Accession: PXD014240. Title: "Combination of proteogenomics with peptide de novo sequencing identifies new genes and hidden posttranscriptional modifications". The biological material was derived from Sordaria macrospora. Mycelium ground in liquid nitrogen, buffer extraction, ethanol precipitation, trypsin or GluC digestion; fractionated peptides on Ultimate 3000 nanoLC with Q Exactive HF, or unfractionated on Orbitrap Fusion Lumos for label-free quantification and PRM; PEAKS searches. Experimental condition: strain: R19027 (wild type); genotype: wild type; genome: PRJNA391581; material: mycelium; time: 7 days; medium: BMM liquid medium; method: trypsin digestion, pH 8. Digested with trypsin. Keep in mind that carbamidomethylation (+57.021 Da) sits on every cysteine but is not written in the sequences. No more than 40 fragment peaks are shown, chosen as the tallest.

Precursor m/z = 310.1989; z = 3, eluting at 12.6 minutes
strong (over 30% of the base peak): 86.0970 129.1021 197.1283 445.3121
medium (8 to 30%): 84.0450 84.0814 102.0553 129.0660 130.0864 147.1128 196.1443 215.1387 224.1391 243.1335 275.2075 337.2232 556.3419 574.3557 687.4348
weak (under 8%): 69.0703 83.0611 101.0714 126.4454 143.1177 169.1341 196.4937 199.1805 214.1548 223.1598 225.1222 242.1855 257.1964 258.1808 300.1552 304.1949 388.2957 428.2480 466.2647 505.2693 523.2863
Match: QILEGIKK
Posterior probability: 99%
Alternatives: n/a
Monoisotopic mass: 927.5753 Da
Precursor error: -0.5 ppm
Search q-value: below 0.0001
Source protein: Peptidyl-prolyl cis-trans isomerase (SMACR_08818, A0A8S8ZGL9)
Precursor neutral mass: 927.575 Da
Order not fixed by the main ion series: Q1-I2
Matched peaks:
* 147.1128 = y1
* 275.2075 = y2
* 388.2957 = y3
* 445.3121 = y4
* 223.1598 = y4++
* 574.3557 = y5
* 687.4348 = y6
* 129.1021 = y1-H2O
* 130.0864 = y1-NH3
* 257.1964 = y2-H2O
* 258.1808 = y2-NH3
* 556.3419 = y5-H2O
* 224.1391 = b2-H2O
* 225.1222 = b2-NH3
* 337.2232 = b3-H2O
* 466.2647 = b4-H2O
* 523.2863 = b5-H2O
* 101.0714 = a1
* 214.1548 = a2
* 304.1949 = precursor-H2O+++
* 215.1387 = int. LE-CO
* 242.1855 = int. IK
* 243.1335 = int. LE
* 300.1552 = int. LEG
* 428.2480 = int. EGIK
* 84.0450 = imm. E-H2O
* 84.0814 = imm. K-NH3
* 86.0970 = imm. L/I
* 102.0553 = imm. E